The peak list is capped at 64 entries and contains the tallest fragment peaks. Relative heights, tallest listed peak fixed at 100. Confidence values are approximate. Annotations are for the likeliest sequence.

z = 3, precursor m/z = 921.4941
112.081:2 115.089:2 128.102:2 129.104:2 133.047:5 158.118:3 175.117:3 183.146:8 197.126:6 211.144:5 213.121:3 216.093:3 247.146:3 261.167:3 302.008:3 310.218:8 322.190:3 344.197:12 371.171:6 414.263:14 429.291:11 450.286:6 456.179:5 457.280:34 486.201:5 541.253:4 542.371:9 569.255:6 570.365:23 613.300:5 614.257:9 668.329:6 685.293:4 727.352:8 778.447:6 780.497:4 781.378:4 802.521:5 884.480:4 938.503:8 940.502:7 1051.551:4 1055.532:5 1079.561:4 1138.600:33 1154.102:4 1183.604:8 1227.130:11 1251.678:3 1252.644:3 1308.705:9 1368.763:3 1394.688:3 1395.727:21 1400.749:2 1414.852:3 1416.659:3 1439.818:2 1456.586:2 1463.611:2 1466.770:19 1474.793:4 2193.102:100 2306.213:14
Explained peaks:
- y1, 175.12
- y2, 322.19
- y3, 450.29
- y7, 778.45
- y8, 938.50
- y9, 1051.55
- y10, 1138.60
- y11, 1251.68
- y12, 1308.71
- y13, 1395.73
- y14, 1466.77
- y20, 2193.10
- y21, 2306.21
- y22²⁺, 1227.13
- b2, 211.14
- b3, 310.22
- b4, 457.28
- b5, 570.37
- b7, 780.50
- b10, 1183.60
- a2, 183.15
- a5, 542.37
- int PV, 197.13
- int PVF, 344.20
- int PLC[Carbamidomethyl], 371.17
- int PLC[Carbamidomethyl]D, 486.20
- int PLC[Carbamidomethyl]DQ, 614.26
Best hit: LPVFLPLC[Carbamidomethyl]DQLASGISLC[Carbamidomethyl]GGTIKFR
P(correct): 0.99
PTMs: carbamidomethylation on C8 and carbamidomethylation on C18
Chemical formula: C125H204N32O34S2
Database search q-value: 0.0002
Protein match: Dimeric phloem specific lectin PP2 (E5676_scaffold302G00020, A0A5D3CK31)
Location: 36-60

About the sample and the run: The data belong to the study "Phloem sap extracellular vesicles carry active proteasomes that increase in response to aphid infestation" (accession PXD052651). Origin (species): Cucumis melo var. momordica. Phloem sap EVs purified, processed by automated SP3 on carboxylate magnetic beads, trypsin digested; nanoLC C18 60 min gradient on TripleTOF 6600plus, data-dependent acquisition. Sample conditions: material: phloem sap extracellular vesicles. Protease for the digest: trypsin. Spectrometer: TripleTOF 5600.